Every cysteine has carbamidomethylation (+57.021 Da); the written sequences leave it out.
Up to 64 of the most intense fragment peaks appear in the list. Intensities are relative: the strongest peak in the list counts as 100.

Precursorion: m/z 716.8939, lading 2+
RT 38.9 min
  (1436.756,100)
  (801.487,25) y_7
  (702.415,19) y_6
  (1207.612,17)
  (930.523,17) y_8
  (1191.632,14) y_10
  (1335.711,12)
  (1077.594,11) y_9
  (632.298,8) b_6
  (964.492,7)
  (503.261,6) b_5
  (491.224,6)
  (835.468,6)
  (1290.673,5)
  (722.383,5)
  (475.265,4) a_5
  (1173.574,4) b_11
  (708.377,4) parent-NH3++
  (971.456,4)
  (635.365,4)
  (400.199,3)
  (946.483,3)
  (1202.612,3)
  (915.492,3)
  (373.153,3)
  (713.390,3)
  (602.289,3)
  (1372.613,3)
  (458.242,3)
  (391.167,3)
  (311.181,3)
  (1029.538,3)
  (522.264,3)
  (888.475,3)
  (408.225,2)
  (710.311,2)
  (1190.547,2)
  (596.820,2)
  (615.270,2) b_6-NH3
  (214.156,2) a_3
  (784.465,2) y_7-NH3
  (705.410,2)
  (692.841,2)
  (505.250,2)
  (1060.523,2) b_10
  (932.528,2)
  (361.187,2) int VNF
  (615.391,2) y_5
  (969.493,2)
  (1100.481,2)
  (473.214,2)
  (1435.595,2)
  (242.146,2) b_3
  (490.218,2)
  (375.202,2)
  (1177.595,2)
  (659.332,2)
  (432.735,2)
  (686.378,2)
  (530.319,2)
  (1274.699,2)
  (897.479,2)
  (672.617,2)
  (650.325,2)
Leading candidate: AAVNFEVSNQLIK
Est. probability: 99%
Precursor error: +0.7 ppm
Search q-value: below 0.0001
From protein: Aspartate kinase (SAMN05444388_105322, A0A1M5PCB8)
Position in protein: 161-173
Species: Flavobacterium johnsoniae

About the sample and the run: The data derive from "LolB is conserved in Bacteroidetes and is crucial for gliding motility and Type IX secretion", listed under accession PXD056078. The sample derives from Flavobacterium johnsoniae. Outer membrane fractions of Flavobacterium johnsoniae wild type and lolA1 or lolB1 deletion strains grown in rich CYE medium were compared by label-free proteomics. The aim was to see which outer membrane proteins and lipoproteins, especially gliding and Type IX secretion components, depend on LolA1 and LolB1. Digested with trypsin. Measured on timsTOF Pro.